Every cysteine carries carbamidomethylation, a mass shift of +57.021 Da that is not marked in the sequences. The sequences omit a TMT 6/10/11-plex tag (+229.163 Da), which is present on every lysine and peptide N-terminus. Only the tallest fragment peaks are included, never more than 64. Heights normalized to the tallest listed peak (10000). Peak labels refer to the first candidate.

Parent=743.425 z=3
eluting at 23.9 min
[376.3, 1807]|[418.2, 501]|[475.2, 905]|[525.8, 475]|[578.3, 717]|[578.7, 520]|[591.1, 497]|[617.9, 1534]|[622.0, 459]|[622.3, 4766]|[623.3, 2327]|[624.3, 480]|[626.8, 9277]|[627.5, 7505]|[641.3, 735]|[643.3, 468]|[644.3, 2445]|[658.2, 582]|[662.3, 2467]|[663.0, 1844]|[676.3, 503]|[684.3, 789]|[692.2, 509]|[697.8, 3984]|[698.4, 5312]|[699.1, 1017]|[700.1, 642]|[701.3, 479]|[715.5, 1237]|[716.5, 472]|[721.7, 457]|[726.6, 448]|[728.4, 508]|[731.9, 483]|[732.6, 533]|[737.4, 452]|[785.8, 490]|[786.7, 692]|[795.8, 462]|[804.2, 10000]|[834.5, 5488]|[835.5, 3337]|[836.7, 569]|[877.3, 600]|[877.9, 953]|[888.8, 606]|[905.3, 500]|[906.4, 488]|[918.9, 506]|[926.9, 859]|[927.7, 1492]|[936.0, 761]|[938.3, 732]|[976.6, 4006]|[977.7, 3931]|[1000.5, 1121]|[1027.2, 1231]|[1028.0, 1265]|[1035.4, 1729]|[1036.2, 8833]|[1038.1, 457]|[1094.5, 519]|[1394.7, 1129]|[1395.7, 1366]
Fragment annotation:
376.3	y1 +K
475.2	y2 +V
622.3	y3 +F
834.5	y5 +PD
976.6	y7 +AA
785.8	y13^2+
658.2	b4
525.8	b8^2+
626.8	b10^2+ +SD
662.3	b11^2+ +A
1394.7	b12 +A
698.4	b12^2+
804.2	b14^2+ +PD
877.9	b15^2+ +F
926.9	b16^2+ +V
728.4	y12-H2O^2+
641.3	b4-NH3
617.9	b10-H2O^2+
623.3	y3 iso1
835.5	y5 iso1
Top hit: SANRPPVVSDAAPDFVK
Posterior probability: 99%
Elemental formula: C94[13C]8H164N24[15N]2O29
Calculated mass: 2227.2367 Da
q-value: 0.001
Protein match: Probable pyruvate-flavodoxin oxidoreductase (ydbK, P52647)
Protein positions: 624-640
Residues whose order the peaks leave open: S1-R4, P5-V8, S9-D10, P13-D14

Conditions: This one is from Escherichia coli. Experimental condition: strain: DH5-alpha; material: cell lysate digest; medium: LB broth. Proteins were proteolysed with trypsin. Fragmentation was carried out by CID, with Orbitrap Fusion as the instrument. Low-resolution MS/MS; allow 0.5 m/z on fragment masses.